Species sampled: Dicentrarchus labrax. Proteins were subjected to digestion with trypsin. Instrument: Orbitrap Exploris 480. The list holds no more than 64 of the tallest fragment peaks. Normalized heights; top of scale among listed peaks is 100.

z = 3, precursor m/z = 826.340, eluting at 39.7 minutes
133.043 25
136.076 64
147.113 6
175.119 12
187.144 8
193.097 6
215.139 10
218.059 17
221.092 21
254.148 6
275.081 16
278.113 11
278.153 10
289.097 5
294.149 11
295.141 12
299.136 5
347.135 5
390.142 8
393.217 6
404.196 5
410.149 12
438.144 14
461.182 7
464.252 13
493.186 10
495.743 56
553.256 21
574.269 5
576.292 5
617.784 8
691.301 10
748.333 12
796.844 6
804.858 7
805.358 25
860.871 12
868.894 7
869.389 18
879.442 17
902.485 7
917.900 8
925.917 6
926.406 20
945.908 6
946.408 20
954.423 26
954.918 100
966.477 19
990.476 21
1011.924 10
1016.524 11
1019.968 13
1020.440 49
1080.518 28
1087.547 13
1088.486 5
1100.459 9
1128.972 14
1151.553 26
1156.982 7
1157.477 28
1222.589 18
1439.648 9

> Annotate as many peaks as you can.
y1+: 175.119
y4+: 576.292
y7+: 990.476
y7++: 495.743
y8++: 553.256
y9++: 617.784
y11++: 748.333
y12++: 805.358
y13++: 869.389
y14++: 926.406
y15++: 954.918
y16++: 1020.440
y17++: 1100.459
y18++: 1128.972
y19++: 1157.477
b2+: 221.092
b3+: 278.113
b4+: 438.144
y8-NH3+: 1088.486
y12-NH3++: 796.844
y13-NH3++: 860.871
y14-NH3++: 917.900
y15-H2O++: 945.908
y15-NH3++: 946.408
y16-NH3++: 1011.924
a2+: 193.097
a4+: 410.149
internal GC[Carbamidomethyl]: 218.059
internal GGC[Carbamidomethyl]: 275.081
immonium C(cam): 133.043
immonium Y: 136.076

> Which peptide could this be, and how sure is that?
YGGC[Carbamidomethyl]MGNQNNFEN[Deamidated]EREC[Carbamidomethyl]LQR, 0.99